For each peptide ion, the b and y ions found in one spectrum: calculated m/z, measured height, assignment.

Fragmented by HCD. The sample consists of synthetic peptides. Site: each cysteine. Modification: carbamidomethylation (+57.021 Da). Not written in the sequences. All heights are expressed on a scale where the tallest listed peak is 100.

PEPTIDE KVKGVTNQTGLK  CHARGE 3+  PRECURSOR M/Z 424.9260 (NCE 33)
[147.113,100] y1,[228.171,17] b2,[260.197,17] y2,[317.218,61] y3
[356.266,33] b3,[364.227,17] b7^2+,[413.287,6] b4,[418.266,92] y4
[428.256,6] b8^2+,[512.355,14] b5,[523.304,17] y10^2+,[546.325,39] y5
[572.838,8] y11^2+,[613.403,17] b6,[660.367,61] y6,[727.446,6] b7
[761.415,31] y7,[917.505,22] y9,[1013.574,8] b10

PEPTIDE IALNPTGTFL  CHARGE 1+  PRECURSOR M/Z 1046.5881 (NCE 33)
[185.128,14] b2,[279.170,9] y2,[298.213,10] b3,[412.255,14] b4
[437.239,3] y4,[509.308,2] b5,[538.287,5] y5,[610.356,4] b6
[635.340,100] y6,[667.377,3] b7,[749.383,10] y7,[768.425,7] b8
[915.493,4] b9

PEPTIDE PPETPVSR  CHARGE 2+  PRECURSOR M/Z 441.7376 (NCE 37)
[175.119,17] y1,[195.113,6] b2,[229.640,7] y4^2+,[262.151,7] y2
[280.164,3] y5^2+,[324.155,4] b3,[344.685,2] y6^2+,[361.219,4] y3
[393.211,25] y7^2+,[425.203,5] b4,[458.272,65] y4,[559.320,75] y5
[688.362,52] y6,[785.415,100] y7

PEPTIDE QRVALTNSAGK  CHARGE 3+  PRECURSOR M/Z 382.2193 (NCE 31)
[147.113,32] y1,[192.621,4] b3^2+,[204.134,37] y2,[228.140,9] b4^2+
[275.171,21] y3,[285.167,12] b2,[362.203,37] y4,[384.235,19] b3
[430.745,3] y9^2+,[455.272,100] b4,[471.262,14] b9^2+,[476.246,36] y5
[508.796,4] y10^2+,[568.357,44] b5,[577.294,35] y6,[669.404,5] b6
[690.378,5] y7,[783.447,2] b7

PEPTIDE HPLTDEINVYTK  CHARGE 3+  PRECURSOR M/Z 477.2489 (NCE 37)
[147.113,40] y1,[235.119,100] b2,[248.160,79] y2,[348.203,21] b3
[411.224,74] y3,[449.251,8] b4,[510.292,22] y4,[564.278,32] b5
[624.335,55] y5,[693.320,60] b6,[737.419,6] y6,[806.404,6] b7
[920.447,6] b8

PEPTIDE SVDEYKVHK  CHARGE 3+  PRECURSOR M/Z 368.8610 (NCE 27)
[147.113,26] y1,[187.108,24] b2,[284.172,19] y2,[302.135,3] b3
[337.703,18] y5^2+,[383.240,18] y3,[402.224,17] y6^2+,[459.738,100] y7^2+
[509.272,19] y8^2+,[511.335,16] y4,[674.398,33] y5,[803.441,5] y6
[918.468,6] y7

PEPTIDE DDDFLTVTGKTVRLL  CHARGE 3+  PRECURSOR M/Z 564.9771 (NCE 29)
[132.102,16] y1,[231.061,38] b2,[245.186,6] y2,[346.088,41] b3
[401.287,3] y3,[444.287,14] y8^2+,[493.157,5] b4,[493.821,16] y9^2+
[500.355,3] y4,[544.345,72] y10^2+,[600.887,100] y11^2+,[601.403,51] y5
[674.422,67] y12^2+,[729.498,4] y6,[731.935,87] y13^2+,[786.520,11] y7
[789.448,10] y14^2+,[887.567,18] y8,[986.636,5] y9,[1087.683,4] y10

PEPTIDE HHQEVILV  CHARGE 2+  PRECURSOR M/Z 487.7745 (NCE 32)
[118.086,15] y1,[231.170,37] y2,[266.617,17] b4^2+,[275.125,30] b2
[316.151,31] b5^2+,[372.693,4] b6^2+,[403.184,6] b3,[429.235,1] b7^2+
[532.226,37] b4,[631.295,100] b5,[744.379,74] b6,[857.463,8] b7